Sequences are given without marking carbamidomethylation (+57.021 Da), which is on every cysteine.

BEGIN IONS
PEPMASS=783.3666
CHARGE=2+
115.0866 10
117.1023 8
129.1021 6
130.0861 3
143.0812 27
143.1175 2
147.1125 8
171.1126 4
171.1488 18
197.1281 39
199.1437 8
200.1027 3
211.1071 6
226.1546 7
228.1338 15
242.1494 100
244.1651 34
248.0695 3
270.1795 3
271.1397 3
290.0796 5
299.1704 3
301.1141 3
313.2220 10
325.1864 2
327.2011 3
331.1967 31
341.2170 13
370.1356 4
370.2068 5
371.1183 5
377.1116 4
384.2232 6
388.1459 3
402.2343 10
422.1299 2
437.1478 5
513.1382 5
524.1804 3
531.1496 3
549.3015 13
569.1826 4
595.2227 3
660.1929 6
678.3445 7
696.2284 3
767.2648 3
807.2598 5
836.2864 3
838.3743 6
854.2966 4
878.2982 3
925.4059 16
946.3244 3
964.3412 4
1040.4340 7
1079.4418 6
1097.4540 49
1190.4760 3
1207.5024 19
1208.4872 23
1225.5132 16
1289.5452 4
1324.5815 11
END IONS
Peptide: AAVVQGDSCEFASPK
Confidence: 99%
Other candidates: -
Calculated mass: 1564.7192 Da
Backbone bonds with an ion: 13 of 14
Measured neutral mass: 1564.719 Da
Order not fixed by the main ion series: none
Peak annotations:
242.1494	b3
1097.4540	y10
244.1651	y2
331.1967	y3
143.0812	b2
1208.4872	y11-NH3
1207.5024	y11-H2O
171.1488	int VV-CO
925.4059	y8
1225.5132	y11
228.1338	int VQ
549.3015	y5
341.2170	b4
1324.5815	y12
313.2220	a4
402.2343	y4
115.0866	a2
199.1437	int VV
147.1125	y1
1040.4340	y9
226.1546	y2-H2O
678.3445	y6
384.2232	y4-H2O
1079.4418	y10-H2O
129.1021	y1-H2O
838.3743	y7
437.1478	int CEF
290.0796	int CE
171.1126	int AV
377.1116	int SCE
270.1795	int AVV
248.0695	int SC
130.0861	y1-NH3
524.1804	int SCEF
388.1459	int QGDS
327.2011	int VVQ
301.1141	int QGD
143.1175	int AV-CO

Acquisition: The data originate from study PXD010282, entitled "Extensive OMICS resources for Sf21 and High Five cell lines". The study covers Spodoptera frugiperda and Trichoplusia ni. Experimental condition: strain: Sf21; material: cells; extract: tryptic peptides, high pH reversed-phase prefractionated; method: MaxQuant Andromeda peak list, HCD FTMS. enzyme=trypsin. Note that fragments of known charge are reported as if singly charged.